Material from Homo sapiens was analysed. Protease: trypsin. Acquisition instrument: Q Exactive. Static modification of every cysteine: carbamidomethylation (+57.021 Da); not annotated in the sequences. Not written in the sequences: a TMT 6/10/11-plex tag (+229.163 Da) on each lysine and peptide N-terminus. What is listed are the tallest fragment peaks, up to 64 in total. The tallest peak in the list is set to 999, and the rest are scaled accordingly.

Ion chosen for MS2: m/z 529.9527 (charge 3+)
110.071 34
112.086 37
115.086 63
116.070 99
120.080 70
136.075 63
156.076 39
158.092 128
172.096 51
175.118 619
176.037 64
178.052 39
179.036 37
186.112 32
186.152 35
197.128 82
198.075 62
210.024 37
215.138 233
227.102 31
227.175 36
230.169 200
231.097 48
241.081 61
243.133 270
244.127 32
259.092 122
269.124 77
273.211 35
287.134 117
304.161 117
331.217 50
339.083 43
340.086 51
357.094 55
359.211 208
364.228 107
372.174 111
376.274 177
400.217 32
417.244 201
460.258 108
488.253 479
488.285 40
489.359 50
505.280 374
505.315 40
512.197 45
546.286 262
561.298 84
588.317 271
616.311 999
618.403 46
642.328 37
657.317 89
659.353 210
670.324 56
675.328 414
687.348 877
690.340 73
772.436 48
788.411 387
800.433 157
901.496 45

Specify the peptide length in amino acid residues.
11 residues long.

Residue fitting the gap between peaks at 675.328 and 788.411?
The residue mass of leucine or isoleucine (L/I) is 113.084, which matches the gap of 113.083.

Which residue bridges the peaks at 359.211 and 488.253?
Measured gap 129.042 versus residue mass 129.043: a match to glutamate (E).

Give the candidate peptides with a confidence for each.
Q[Deamidated]EQALLEEIER
Probability: 99%

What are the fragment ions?
immonium R-NH3: 112.086
y1-NH3: 158.092
y1: 175.118
int LE-CO: 215.138
int LL: 227.175
intact tag: 230.169
int EE-CO: 231.097
int EE-H2O: 241.081
int LE: 243.133
int EE: 259.092
y2-NH3: 287.134
y2: 304.161
a1: 331.217
b1: 359.211
int LEE: 372.174
y3-NH3: 400.217
y3: 417.244
a2: 460.258
b2: 488.253
y4: 546.286
a3: 588.317
b3: 616.311
y5-H2O: 657.317
a4: 659.353
b4-NH3: 670.324
y5: 675.328
b4: 687.348
a5: 772.436
y6: 788.411
b5: 800.433
y7: 901.496

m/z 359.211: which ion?
m/z 359.211 is due to b1, that is, the first residue (Q), charge 1+.